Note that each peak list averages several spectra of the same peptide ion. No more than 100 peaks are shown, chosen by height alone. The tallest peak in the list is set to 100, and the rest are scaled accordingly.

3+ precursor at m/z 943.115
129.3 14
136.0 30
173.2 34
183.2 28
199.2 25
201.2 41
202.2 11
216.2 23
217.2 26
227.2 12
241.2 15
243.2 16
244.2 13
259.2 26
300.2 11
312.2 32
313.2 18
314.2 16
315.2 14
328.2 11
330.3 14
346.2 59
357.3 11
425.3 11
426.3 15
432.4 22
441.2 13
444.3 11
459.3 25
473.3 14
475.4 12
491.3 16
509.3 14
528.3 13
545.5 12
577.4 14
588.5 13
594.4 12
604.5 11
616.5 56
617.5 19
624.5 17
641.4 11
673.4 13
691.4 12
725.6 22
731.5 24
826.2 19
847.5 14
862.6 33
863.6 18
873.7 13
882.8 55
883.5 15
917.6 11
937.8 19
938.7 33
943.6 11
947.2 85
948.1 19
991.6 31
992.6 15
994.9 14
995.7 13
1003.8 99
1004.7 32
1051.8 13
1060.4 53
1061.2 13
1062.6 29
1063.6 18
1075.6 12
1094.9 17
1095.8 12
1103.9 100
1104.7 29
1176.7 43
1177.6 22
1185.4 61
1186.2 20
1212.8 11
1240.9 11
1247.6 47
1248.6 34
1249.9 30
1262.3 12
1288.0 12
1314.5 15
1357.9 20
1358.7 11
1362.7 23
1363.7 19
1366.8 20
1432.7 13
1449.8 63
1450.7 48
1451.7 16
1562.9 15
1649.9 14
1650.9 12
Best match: LSEEYSLLENSLSDANAEMDALREK
Chance of being right: 99%
Share of listed intensity explained: 63% | Residues whose order the peaks leave open: R23-K25
Labelled peaks:
136.0	imm(Y)
173.2	a2
183.2	b2-H2O
201.2	b2
259.2	y2-NH3
312.2	b3-H2O
330.3	b3
432.4	y3
441.2	b4-H2O
459.3	b4
545.5	y4
594.4	a5
616.5	y5
617.5	y5 iso1
691.4	b6-H2O
725.6	y13^2
731.5	y6
862.6	y7
863.6	y7 iso1
882.8	y16^2
883.5	b16^2
917.6	b8-H2O
947.2	y17^2
991.6	y8
992.6	y8 iso1
1003.8	y18^2
1060.4	y19^2
1062.6	y9
1063.6	y9 iso1
1103.9	y20^2
1176.7	y10
1177.6	y10 iso1
1185.4	y21^2
1247.6	y11
1248.6	y11 iso1
1249.9	y22^2
1314.5	y23^2
1357.9	y24^2
1362.7	y12
1363.7	y12 iso1
1432.7	y13-NH3
1449.8	y13
1450.7	y13 iso1
1562.9	y14
1649.9	y15
1650.9	y15 iso1

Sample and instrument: The sample was prepared from Zea mays. Spectra were acquired by HCD fragmentation. Low-resolution MS/MS; allow 0.5 m/z on fragment masses.